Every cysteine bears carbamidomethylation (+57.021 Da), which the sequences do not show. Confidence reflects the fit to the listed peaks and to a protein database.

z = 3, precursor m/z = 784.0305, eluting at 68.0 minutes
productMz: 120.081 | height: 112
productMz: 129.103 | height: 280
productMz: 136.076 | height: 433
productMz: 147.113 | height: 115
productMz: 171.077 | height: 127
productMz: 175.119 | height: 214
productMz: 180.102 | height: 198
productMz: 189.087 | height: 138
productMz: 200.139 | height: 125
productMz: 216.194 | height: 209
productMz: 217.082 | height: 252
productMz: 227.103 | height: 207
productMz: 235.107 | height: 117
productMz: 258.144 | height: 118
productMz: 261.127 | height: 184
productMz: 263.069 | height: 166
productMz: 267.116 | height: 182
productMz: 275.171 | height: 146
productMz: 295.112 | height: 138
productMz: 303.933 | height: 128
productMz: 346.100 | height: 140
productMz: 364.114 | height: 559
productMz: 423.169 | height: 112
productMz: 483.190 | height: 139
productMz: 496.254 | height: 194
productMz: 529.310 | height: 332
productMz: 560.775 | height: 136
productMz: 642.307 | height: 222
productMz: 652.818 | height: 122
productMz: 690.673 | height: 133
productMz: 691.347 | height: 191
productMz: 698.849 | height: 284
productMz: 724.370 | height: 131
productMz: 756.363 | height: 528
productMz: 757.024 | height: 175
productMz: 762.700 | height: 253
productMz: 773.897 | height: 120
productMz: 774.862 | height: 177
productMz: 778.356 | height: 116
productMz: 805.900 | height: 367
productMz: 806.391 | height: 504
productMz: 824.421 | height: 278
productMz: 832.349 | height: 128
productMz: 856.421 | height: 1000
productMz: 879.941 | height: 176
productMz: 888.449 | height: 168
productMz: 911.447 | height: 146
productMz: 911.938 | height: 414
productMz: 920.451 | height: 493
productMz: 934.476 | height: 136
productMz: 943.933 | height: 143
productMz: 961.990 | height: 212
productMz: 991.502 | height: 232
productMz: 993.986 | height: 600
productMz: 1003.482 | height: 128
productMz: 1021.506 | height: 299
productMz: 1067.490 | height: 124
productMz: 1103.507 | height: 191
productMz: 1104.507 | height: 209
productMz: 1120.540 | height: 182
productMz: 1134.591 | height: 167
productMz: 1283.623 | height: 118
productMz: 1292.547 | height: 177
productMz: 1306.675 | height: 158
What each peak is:
* 175.119 = y1 +R
* 806.391 = y7
* 934.476 = y8 +K
* 991.502 = y9 +G
* 496.254 = y9^2+
* 1120.540 = y10 +E
* 560.775 = y10^2+
* 642.307 = y11^2+ +Y
* 698.849 = y12^2+ +L
* 756.363 = y13^2+ +D
* 805.900 = y14^2+ +V
* 856.421 = y15^2+ +T
* 920.451 = y16^2+ +Q
* 993.986 = y17^2+ +F
* 217.082 = b2 +TD
* 1103.507 = y10-NH3
* 773.897 = y14-CH4SO^2+
* 824.421 = y15-CH4SO^2+
* 888.449 = y16-CH4SO^2+
* 911.447 = y16-H2O^2+
* 911.938 = y16-NH3^2+
* 961.990 = y17-CH4SO^2+
* 1003.482 = b9-CH4SO
* 189.087 = a2
* 762.700 = precursor-CH4SO^3+
* 778.356 = precursor-NH3^3+
* 263.069 = internal-DM(+15.99)
* 267.116 = internal-M(+15.99)F-CO
* 295.112 = internal-M(+15.99)F
* 423.169 = internal-M(+15.99)FQ
* 120.081 = F immonium
* 136.076 = Y immonium
* 1104.507 = y10-NH3 iso1
Proposed peptides: {"TDM(+15.99)FQTVDLYEGKDM(+15.99)AAVQR": "99%"}
Mods: oxidation on M3 and oxidation on M15
Calculated monoisotopic mass: 2349.0617 Da
Precursor error: +3.4 ppm
Bonds covered: 13 of 19
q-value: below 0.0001
Protein's organism: Mus musculus
Observed mass: 2349.070 Da
Residues whose order the peaks leave open: T1-D2, D14-Q19

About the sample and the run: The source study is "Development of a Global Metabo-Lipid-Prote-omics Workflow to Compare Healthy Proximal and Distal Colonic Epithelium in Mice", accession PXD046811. Sample source (organism): Mus musculus. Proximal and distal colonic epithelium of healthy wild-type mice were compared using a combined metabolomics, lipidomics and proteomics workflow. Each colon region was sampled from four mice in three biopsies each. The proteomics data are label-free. The sample: genotype: wild type; health: healthy. The digestion used trypsin. The instrument was Q Exactive HF-X, and the fragmentation method was HCD.